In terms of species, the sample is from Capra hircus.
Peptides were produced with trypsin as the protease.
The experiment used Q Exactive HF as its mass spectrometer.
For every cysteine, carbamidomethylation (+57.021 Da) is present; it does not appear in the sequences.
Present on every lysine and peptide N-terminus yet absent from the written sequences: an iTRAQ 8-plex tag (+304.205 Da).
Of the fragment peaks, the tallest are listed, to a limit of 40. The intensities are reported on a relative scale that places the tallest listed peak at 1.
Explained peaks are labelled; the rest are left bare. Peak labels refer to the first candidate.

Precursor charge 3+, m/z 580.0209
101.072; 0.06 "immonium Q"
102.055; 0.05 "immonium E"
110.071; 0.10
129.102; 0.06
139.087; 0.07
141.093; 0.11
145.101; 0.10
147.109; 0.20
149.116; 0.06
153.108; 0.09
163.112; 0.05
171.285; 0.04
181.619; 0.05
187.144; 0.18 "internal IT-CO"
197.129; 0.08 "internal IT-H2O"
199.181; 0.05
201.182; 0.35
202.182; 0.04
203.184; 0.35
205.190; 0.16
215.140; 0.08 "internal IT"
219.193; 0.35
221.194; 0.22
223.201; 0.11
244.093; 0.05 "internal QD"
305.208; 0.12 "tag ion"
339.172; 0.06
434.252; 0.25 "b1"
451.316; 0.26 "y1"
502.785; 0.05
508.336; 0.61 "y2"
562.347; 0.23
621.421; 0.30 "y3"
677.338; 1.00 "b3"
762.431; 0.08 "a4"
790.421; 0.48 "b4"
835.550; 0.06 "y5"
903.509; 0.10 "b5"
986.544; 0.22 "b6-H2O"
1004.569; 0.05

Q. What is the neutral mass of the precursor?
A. Mass (neutral) 1737.041 Da, computed as (m/z − 1.00728) × 3.

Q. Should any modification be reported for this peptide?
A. No modifications to list.

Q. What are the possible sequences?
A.
1. EQDLITIIGK - 99%

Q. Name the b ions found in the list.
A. b1, b3, b4 and b5.

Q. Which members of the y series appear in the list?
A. y1, y2, y3 and y5.

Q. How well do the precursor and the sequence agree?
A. The error is -5.1 ppm relative to the theoretical m/z of 580.0239.

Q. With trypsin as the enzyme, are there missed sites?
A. No.